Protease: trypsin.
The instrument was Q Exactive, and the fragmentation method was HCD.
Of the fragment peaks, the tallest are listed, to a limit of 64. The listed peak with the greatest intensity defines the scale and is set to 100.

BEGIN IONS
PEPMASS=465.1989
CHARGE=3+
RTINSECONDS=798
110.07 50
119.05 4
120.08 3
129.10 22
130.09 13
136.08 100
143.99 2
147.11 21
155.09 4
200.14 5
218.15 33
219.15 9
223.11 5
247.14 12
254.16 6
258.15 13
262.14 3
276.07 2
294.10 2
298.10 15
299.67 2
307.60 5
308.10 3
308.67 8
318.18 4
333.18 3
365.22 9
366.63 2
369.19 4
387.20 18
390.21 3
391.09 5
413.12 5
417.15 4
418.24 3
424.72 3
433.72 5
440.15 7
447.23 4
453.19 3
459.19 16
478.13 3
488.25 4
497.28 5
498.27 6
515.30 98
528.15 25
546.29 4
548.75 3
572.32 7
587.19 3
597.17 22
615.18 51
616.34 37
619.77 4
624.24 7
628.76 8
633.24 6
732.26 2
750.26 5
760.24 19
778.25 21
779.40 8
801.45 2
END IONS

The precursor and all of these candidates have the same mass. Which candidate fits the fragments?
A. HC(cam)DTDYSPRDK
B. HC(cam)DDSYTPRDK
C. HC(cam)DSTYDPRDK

B fits best. The matched b and y ions number 11 for A, 20 for B and 11 for C.

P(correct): 0.99
What each peak is:
immonium H	110.07
y1-H2O	129.10
y1-NH3	130.09
immonium Y	136.08
y1	147.11
internal PR	254.16
y4++	258.15
y2	262.14
internal C(cam)D	276.07
b2	298.10
y5-H2O++	299.67
b5++	308.10
y5++	308.67
internal PRD	369.19
y6++	390.21
internal C(cam)DD	391.09
b3	413.12
y3	418.24
y7-H2O++	424.72
y7++	433.72
b7++	440.15
precursor-H2O+++	459.19
internal C(cam)DDS	478.13
y4-H2O	497.28
y4-NH3	498.27
y4	515.30
b4	528.15
y9++	548.75
a5	587.19
b5-H2O	597.17
b5	615.18
y5	616.34
y10-H2O++	619.77
b10++	624.24
y10++	628.76
a6	750.26
b6-H2O	760.24
b6	778.25
y6	779.40